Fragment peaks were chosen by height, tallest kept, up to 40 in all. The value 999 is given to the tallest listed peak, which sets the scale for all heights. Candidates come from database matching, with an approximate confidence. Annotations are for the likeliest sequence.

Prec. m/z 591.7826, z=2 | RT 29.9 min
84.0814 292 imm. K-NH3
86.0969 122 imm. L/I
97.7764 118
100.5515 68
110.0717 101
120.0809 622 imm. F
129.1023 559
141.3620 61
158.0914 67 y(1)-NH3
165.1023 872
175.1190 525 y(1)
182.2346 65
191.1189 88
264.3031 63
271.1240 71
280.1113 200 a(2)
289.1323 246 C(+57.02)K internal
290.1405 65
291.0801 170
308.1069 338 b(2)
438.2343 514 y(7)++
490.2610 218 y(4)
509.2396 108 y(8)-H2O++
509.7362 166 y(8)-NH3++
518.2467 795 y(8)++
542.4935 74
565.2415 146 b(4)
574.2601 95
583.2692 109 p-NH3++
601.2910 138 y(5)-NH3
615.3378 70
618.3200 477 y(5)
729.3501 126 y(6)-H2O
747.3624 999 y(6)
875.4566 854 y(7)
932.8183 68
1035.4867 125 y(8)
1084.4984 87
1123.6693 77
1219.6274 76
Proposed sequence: FC(+57.02)KEQSLDR
How sure: 0.99
Modified residues: carbamidomethylation on C2
Molecular formula: C49H79N15O17S
Calculated monoisotopic mass: 1181.5499 Da
Cleavages seen: 6 of 8
Order not fixed by the main ion series: S6-D8

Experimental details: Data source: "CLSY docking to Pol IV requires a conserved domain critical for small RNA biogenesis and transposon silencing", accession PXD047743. The sample under study is from Arabidopsis thaliana. The sample: material: flowers, immunoprecipitated. Digestion protease: trypsin. MS/MS acquired on Q Exactive.